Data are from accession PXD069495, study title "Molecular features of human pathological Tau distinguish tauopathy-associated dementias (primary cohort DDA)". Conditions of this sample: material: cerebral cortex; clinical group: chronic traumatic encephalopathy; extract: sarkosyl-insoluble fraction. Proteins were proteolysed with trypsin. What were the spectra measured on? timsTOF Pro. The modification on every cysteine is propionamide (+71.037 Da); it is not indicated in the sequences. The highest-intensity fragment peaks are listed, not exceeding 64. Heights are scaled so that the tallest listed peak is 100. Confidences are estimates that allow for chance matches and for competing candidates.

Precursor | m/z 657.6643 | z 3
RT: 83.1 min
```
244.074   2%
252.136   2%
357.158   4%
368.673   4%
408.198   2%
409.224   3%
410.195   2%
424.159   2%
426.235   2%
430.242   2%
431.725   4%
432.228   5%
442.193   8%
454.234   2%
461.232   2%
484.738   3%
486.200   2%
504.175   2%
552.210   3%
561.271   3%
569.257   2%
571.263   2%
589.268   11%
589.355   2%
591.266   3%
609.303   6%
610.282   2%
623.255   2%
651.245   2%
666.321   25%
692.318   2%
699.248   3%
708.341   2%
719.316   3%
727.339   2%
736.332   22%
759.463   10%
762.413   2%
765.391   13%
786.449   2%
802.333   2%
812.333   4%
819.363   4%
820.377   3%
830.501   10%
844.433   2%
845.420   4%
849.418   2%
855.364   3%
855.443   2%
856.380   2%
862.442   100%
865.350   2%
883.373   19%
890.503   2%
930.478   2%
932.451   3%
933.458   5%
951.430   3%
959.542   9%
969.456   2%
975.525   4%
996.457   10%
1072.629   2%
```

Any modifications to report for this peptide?
Yes, record oxidation on M3 and oxidation on M7.

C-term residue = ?
Arginine [R].

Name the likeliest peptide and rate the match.
  LAM[Oxidation]QEFM[Oxidation]ILPVGAESFR, 99%

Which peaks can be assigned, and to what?
int. FM[Oxidation]I (408.198) | y3 (409.224) | y8++ (431.725) | int. PVGAE (454.234) | int. M[Oxidation]QEF (552.210) | a5 (561.271) | b5-H2O (571.263) | b5 (589.268) | y5 (609.303) | y6 (666.321) | a6 (708.341) | b6-NH3 (719.316) | b6 (736.332) | y7 (765.391) | y8-H2O (844.433) | y8-NH3 (845.420) | y8 (862.442) | b7-H2O (865.350) | b7 (883.373) | b8-CH4SO (932.451) | y9 (975.525) | b8 (996.457)

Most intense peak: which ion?
The identity of the m/z 862.442 peak is y8: the last 8 residues (PVGAESFR), charge 1+.

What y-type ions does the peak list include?
y3, y5, y6, y7, y8 and y9.